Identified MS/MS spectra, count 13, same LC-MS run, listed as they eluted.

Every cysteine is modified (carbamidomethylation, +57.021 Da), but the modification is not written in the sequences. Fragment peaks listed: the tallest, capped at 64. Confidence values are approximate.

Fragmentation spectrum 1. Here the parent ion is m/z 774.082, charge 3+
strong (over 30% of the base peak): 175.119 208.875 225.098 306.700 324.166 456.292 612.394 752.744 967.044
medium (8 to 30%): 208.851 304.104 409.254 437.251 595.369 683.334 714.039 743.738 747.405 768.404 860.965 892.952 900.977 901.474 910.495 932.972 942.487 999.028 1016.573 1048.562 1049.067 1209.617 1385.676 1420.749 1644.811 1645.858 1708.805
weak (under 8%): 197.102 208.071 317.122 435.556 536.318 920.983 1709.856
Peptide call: SHVIVM(+15.99)AATNRPNSVDPALRR - 0.90
Fragment matches: y1 = 175.119; a2 = 197.102; b2 = 225.098; y5(2+) = 306.700; b3 = 324.166; a4 = 409.254; b4 = 437.251; b5 = 536.318; y5-NH3 = 595.369; y5 = 612.394; prec-CH4SO(3+) = 752.744; prec-NH3(3+) = 768.404; y17-CH4SO(2+) = 910.495; y17(2+) = 942.487; y18-CH4SO(2+) = 967.044; y18(2+) = 999.028; y19-CH4SO(2+) = 1016.573; y19(2+) = 1048.562; y19(2+) 13C = 1049.067

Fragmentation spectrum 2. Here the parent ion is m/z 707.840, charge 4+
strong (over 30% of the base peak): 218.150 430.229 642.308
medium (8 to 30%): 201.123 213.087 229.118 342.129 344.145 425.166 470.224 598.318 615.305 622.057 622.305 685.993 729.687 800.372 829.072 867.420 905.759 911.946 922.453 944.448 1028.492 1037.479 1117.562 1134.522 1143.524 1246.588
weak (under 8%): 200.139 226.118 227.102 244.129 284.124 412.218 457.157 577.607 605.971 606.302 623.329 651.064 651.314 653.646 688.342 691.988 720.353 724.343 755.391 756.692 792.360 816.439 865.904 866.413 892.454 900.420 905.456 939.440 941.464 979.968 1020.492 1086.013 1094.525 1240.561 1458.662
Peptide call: IDDPEDKKPEDWDKPQHIPDPDAK - 0.99
Fragment matches: y2-H2O = 200.139; a2 = 201.123; int DP = 213.087; y2 = 218.150; int PQ = 226.118; int PE = 227.102; b2 = 229.118; int DK = 244.129; int PDA = 284.124; int DPE = 342.129; b3 = 344.145; y4-H2O = 412.218; int PDPD = 425.166; y4 = 430.229; int DDPE = 457.157; int PEDK = 470.224; int PEDKK = 598.318; y21(4+) = 622.057; y21(4+) 13C = 622.305; y11(2+) = 623.329; y6 = 642.308; int PQHIPD = 688.342; b17(3+) = 691.988; b18(3+) = 729.687; y7 = 755.391; b20(3+) = 800.372; y21(3+) = 829.072; y22(3+) = 867.420; y8 = 892.454; y23(3+) = 905.759; b8 = 941.464; y16(2+) = 944.448; b17(2+) = 1037.479; y10 = 1117.562

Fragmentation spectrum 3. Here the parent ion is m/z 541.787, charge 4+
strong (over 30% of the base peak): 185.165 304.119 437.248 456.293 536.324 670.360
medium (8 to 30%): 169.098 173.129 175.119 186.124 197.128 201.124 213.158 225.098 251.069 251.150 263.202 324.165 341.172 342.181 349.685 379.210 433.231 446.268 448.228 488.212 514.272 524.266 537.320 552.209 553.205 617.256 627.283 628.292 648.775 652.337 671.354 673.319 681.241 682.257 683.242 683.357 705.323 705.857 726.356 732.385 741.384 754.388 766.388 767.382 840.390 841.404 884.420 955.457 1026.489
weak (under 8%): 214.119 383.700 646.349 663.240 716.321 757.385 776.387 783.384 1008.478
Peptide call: SHVIVM(+15.99)AATNRPNSVDPALR - 0.99
Fragment matches: y1 = 175.119; b2 = 225.098; b3 = 324.165; b6(2+) = 342.181; y7(2+) = 379.210; b4 = 437.248; y4 = 456.293; b5 = 536.324; y12(2+) = 670.360; b6 = 683.357; y14-H2O(2+) = 732.385; y14(2+) = 741.384; b7 = 754.388

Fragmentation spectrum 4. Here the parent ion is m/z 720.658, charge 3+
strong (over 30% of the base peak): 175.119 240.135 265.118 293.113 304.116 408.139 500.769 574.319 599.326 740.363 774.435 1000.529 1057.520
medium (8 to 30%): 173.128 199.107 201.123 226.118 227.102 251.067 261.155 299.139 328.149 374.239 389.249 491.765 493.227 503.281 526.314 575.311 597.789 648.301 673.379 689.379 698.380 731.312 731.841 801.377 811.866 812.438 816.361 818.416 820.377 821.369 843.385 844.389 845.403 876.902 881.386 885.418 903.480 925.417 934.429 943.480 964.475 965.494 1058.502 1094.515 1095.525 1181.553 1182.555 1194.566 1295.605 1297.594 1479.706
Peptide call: YEDICPSTHNMNVPNVNR - 0.99
Fragment matches: y1 = 175.119; a2 = 265.118; b2 = 293.113; b3 = 408.139; y10(2+) = 597.789; y5 = 599.326; y13-NH3(2+) = 731.841; y13(2+) = 740.363; y14-NH3(2+) = 811.866; y7 = 812.438; y14(2+) = 820.377; y15(2+) = 876.902; y16-H2O(2+) = 925.417; y16(2+) = 934.429; y8 = 943.480; y9 = 1057.520; y10 = 1194.566; y11 = 1295.605; y13 = 1479.706
Probable co-eluting peptide: EKMATSDVNSEFEYHTIR, charge 3, m/z 719.67; its peaks: y3 = 389.249; b6 = 648.301; y6 = 818.416; y9 = 1181.553

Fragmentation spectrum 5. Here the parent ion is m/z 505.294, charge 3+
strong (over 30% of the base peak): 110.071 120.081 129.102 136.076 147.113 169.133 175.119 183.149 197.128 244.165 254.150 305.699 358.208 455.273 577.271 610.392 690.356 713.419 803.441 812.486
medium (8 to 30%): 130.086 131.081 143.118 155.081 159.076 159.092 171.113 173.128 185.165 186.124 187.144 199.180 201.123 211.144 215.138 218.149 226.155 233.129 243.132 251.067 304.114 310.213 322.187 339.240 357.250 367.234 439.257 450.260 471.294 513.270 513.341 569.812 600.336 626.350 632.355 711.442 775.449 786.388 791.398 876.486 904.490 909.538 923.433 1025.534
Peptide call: QRYELLTPGVIPK - 0.99
Fragment matches: y1-H2O = 129.102; y1-NH3 = 130.086; immonium Y = 136.076; y1 = 147.113; y2-H2O = 226.155; y2 = 244.165; int PGV = 254.150; y6(2+) = 305.699; int VIP = 310.213; y3-H2O = 339.240; y3 = 357.250; int PGVI = 367.234; y5 = 513.341; b4 = 577.271; y6 = 610.392; b5 = 690.356; y7 = 711.442; a6 = 775.449; b6 = 803.441; b7 = 904.490
Probable co-eluting peptide: VPVIELPGGK, charge 2, m/z 504.81; its peaks: b2 = 197.128; y4 = 358.208; y5 = 471.294; y6 = 600.336; y7 = 713.419; y8 = 812.486; y9 = 909.538

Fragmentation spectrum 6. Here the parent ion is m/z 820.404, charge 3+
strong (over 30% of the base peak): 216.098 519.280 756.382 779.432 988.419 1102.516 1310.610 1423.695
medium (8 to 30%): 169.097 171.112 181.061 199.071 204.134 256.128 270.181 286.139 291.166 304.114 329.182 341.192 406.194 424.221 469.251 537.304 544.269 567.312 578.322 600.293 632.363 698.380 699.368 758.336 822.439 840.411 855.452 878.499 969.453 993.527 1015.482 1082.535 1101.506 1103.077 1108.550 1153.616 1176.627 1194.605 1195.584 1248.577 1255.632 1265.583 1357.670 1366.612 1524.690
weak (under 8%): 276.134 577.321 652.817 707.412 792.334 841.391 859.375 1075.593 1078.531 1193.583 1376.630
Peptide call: PGTPAIGIDLGTTYSCVGVMQHGK - 0.99
Fragment matches: y2 = 204.134; b3 = 256.128; int GID = 286.139; y3 = 341.192; b5 = 424.221; y4 = 469.251; b6 = 537.304; int PAIGID = 567.312; y5 = 600.293; y6 = 699.368; b8 = 707.412; y7 = 756.382; b9 = 822.439; y8 = 855.452; y9 = 1015.482; b12-H2O = 1075.593; y10 = 1102.516; b13-H2O = 1176.627; y11 = 1265.583; y12 = 1366.612; y14 = 1524.690

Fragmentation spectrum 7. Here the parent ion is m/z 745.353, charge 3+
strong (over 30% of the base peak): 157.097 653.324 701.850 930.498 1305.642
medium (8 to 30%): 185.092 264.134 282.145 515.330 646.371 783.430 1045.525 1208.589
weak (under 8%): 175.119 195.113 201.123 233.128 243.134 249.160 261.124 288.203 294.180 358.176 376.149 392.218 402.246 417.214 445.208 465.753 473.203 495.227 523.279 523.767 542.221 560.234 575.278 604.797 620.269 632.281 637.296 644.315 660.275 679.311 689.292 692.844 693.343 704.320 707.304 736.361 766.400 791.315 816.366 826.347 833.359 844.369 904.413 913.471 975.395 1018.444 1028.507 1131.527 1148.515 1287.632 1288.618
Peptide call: LMKDIQDLEDSLEEEEAAR - 0.90
Fragment matches: y1 = 175.119; y5 = 575.278; b12-NH3(2+) = 692.844; b12-NH3(2+) 13C = 693.343; y6 = 704.320; y7 = 833.359; y10 = 1148.515; b11 = 1288.618

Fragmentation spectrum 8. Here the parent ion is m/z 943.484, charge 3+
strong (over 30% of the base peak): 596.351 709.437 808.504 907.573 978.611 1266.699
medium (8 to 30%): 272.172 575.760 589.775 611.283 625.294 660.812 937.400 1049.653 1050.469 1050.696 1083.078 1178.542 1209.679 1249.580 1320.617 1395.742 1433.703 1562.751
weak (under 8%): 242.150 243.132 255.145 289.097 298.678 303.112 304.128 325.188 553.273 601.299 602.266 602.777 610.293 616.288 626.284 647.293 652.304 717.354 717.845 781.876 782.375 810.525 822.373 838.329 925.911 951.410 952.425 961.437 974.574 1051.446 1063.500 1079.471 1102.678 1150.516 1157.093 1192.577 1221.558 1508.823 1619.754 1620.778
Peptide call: VTSHQGPDDLQAALEGCAAVVIPAGVPR - 0.99
Fragment matches: int LQ = 242.150; int LE = 243.132; y2-NH3 = 255.145; y2 = 272.172; int GCA = 289.097; y6(2+) = 298.678; int CAA = 303.112; int PAGV = 325.188; b5 = 553.273; b11(2+) = 589.775; y6 = 596.351; b6 = 610.293; b12-H2O(2+) = 616.288; b12(2+) = 625.294; b13-NH3(2+) = 652.304; b13(2+) = 660.812; y7 = 709.437; b14(2+) = 717.354; b15(2+) = 781.876; b15(2+) 13C = 782.375; y8 = 808.504; b8 = 822.373; y9 = 907.573; b9 = 937.400; b19-H2O(2+) = 952.425; b19(2+) = 961.437; y10 = 978.611; y11 = 1049.653; b11 = 1178.542; b24-NH3(2+) = 1192.577; y12 = 1209.679; b12 = 1249.580; y13 = 1266.699; b13 = 1320.617; y14 = 1395.742; b14 = 1433.703; y15 = 1508.823; b15 = 1562.751; b16 = 1619.754

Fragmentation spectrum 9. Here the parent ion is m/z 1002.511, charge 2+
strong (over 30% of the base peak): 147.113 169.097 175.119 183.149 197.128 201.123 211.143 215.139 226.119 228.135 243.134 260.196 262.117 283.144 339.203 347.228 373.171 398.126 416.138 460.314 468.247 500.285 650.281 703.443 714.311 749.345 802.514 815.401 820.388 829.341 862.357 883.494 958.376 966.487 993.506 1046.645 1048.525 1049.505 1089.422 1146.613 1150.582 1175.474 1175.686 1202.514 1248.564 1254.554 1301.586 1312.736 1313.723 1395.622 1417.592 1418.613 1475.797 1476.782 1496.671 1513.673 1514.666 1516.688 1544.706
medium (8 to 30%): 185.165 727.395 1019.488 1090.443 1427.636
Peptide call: EGNDLYHEMIVSGVISLK - 0.99
Fragment matches: y1 = 147.113; int IS = 201.123; y2 = 260.196; y3 = 347.228; b4-H2O = 398.126; b4 = 416.138; y4 = 460.314; y7 = 703.443; b13-H2O(2+) = 714.311; y8 = 802.514; b15-H2O(2+) = 820.388; b7 = 829.341; b8 = 958.376; prec-H2O(2+) = 993.506; y10 = 1046.645; b9 = 1089.422; y11 = 1175.686; b10 = 1202.514; b11 = 1301.586; y12 = 1312.736; b13-H2O = 1427.636; y13 = 1475.797; b14 = 1544.706

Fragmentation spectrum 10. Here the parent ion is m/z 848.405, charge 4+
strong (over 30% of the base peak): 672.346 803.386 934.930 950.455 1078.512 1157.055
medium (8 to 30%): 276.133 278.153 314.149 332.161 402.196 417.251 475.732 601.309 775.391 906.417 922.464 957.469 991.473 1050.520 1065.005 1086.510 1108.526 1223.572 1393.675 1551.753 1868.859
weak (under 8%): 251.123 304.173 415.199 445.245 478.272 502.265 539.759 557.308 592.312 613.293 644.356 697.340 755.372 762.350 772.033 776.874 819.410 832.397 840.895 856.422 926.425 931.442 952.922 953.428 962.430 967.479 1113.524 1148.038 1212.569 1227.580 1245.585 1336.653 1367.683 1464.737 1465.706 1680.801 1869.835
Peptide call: FRAPEAMFQPSFLGMESAGIHETTYNSIMK - 0.98
Fragment matches: int FQ = 276.133; y2 = 278.153; b2 = 304.173; int PSF-H2O = 314.149; int PSF = 332.161; b7(2+) = 402.196; int PSFL = 445.245; b8(2+) = 475.732; y4 = 478.272; int PSFLG = 502.265; b9(2+) = 539.759; y5 = 592.312; b5 = 601.309; b6 = 672.346; y12(2+) = 697.340; y6 = 755.372; a7 = 775.391; b7 = 803.386; y15(2+) = 840.895; y7 = 856.422; y16(2+) = 906.417; a8 = 922.464; y17(2+) = 934.930; b8 = 950.455; y8 = 957.469; y18(2+) = 991.473; a9 = 1050.520; y19(2+) = 1065.005; b9 = 1078.512; y9 = 1086.510; y20(2+) = 1108.526; y21-H2O(2+) = 1148.038; y21(2+) = 1157.055; y22-NH3(2+) = 1212.569; y10 = 1223.572; y11 = 1336.653; y12 = 1393.675; y14 = 1551.753; y15 = 1680.801; y17 = 1868.859

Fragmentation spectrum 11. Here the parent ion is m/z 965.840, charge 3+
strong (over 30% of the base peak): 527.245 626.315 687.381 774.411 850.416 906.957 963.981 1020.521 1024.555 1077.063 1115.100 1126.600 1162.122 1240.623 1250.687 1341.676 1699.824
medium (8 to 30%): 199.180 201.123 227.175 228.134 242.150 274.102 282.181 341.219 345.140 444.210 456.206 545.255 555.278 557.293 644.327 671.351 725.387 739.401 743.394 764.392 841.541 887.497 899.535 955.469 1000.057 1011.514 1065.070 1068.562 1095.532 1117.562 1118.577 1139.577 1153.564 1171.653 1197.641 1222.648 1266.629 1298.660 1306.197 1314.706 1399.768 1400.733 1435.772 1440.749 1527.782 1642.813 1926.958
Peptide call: VSISDAAVLLNLGDSVTTDHISPAGSISR - 0.99
Fragment matches: int LL-CO = 199.180; int SI = 201.123; int LL = 227.175; int LN = 228.134; int AAV = 242.150; int SDA = 274.102; b3-H2O = 282.181; int LLN = 341.219; int SDAA = 345.140; b6-H2O = 555.278; b7-H2O = 626.315; b7 = 644.327; y7 = 687.381; b8-H2O = 725.387; b8 = 743.394; y15(2+) = 764.392; y8 = 774.411; y17(2+) = 850.416; y9 = 887.497; y18(2+) = 906.957; y19-NH3(2+) = 955.469; y19(2+) = 963.981; y20-H2O(2+) = 1011.514; y20(2+) = 1020.521; y10 = 1024.555; y21-NH3(2+) = 1068.562; y21(2+) = 1077.063; y22(2+) = 1126.600; y11 = 1139.577; y23(2+) = 1162.122; y24(2+) = 1197.641; y12 = 1240.623; y26(2+) = 1298.660; y13 = 1341.676; y14 = 1440.749; y15 = 1527.782; y16 = 1642.813; y17 = 1699.824; y19 = 1926.958

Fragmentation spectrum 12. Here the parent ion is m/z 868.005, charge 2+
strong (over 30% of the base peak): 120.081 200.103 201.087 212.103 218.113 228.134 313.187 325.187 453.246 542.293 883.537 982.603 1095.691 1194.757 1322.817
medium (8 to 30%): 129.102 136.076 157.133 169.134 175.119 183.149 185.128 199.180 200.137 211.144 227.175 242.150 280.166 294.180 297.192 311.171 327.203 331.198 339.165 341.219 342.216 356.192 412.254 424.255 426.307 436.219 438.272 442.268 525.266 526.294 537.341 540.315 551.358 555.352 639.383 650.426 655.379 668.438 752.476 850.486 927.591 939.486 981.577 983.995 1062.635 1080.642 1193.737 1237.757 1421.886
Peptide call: LLAGVTIAQGGVLPNIQA - 0.90
Fragment matches: a2 = 199.180; y2-H2O = 200.103; y2-NH3 = 201.087; y2 = 218.113; b2 = 227.175; int AGV = 228.134; int LAG = 242.150; int LPN = 325.187; int GGVL = 327.203; y3 = 331.198; int LAGV = 341.219; int NIQ = 356.192; int VLPN = 424.255; int LPNI = 438.272; int PNIQ = 453.246; y5-NH3 = 525.266; b6-H2O = 537.341; y5 = 542.293; b6 = 555.352; b7-H2O = 650.426; y6 = 655.379; b7 = 668.438; b11 = 981.577; b12-H2O = 1062.635; b12 = 1080.642; b13 = 1193.737
Probable co-eluting peptide: AIQVQVIVPINITGIR, charge 2, m/z 867.53; its peaks: y1 = 175.119; b2 = 185.128; b3 = 313.187; b4 = 412.254; b5 = 540.315; b6 = 639.383; y8 = 883.537; y9 = 982.603; y10 = 1095.691; y11 = 1194.757; y12 = 1322.817; y13 = 1421.886

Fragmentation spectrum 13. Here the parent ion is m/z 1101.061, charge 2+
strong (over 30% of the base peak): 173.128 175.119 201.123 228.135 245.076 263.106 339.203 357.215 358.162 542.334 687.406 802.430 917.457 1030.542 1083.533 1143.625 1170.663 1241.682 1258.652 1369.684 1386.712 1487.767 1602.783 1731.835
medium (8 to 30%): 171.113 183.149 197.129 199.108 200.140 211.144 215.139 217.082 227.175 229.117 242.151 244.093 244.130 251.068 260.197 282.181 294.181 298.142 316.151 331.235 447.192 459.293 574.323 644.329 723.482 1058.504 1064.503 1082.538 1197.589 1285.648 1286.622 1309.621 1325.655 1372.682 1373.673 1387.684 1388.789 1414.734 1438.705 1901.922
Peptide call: LSVGLEDTQDLIDDLDQALK - 0.99
Fragment matches: int GL = 171.113; a2 = 173.128; b2 = 201.123; int DT = 217.082; int LI = 227.175; int DL = 229.117; int QD = 244.093; int SVG = 244.130; int ED = 245.076; y2 = 260.197; b3-H2O = 282.181; y3 = 331.235; b4-H2O = 339.203; b4 = 357.215; int LED = 358.162; y4 = 459.293; y5 = 574.323; y6 = 687.406; y7 = 802.430; y8 = 917.457; y9 = 1030.542; b10 = 1058.504; y10 = 1143.625; y11 = 1258.652; y12-NH3 = 1369.684; y12 = 1386.712; y13 = 1487.767; y14 = 1602.783; y15 = 1731.835; y17 = 1901.922

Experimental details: Sample source (organism): Pocillopora acuta. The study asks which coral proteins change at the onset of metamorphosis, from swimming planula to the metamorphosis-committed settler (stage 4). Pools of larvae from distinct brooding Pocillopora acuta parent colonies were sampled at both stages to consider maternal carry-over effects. Pools of 10 larvae extracted with TFA and neutralised with Tris, reduced (TCEP), alkylated (chloroacetamide), trypsin-digested and C18-desalted. NanoLC on CSH C18 with a 45 min gradient, Q Exactive HF, positive ESI, Top20 DDA. The sample: material: whole larvae (pool of 10); time: stage 4 settler. Digestion: trypsin. Instrument used: Q Exactive HF. Fragmentation used: HCD.